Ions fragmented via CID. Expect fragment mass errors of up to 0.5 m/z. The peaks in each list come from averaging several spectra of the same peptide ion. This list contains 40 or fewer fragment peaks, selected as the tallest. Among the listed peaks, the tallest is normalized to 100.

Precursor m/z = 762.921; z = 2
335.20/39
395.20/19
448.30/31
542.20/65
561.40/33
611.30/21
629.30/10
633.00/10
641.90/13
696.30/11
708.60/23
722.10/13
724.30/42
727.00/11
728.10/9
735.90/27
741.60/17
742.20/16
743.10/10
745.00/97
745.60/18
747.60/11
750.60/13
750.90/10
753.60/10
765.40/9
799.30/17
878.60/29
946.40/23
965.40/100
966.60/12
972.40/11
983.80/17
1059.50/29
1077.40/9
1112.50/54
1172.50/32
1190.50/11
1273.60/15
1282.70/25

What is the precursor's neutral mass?
Neutral mass: 1523.827 Da; formula: (m/z − 1.00728) × 2.

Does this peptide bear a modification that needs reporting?
Reportable modification: yes; oxidation on M5.

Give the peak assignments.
[(335.20, "y3"), (395.20, "b4-18"), (448.30, "y4"), (542.20, "b5-18"), (561.40, "y5"), (629.30, "b6-18"), (633.00, "y12-18^2+"), (641.90, "y12^2+"), (765.40, "y7"), (878.60, "y8"), (946.40, "b9-18"), (965.40, "y9"), (966.60, "y9 iso1"), (1059.50, "b10-18"), (1112.50, "y10"), (1273.60, "b12-18"), (1282.70, "y12")]

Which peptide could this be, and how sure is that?
EIGLM[+15.9949]SLGFLLTSK
Estimated confidence: high
Other candidates: none close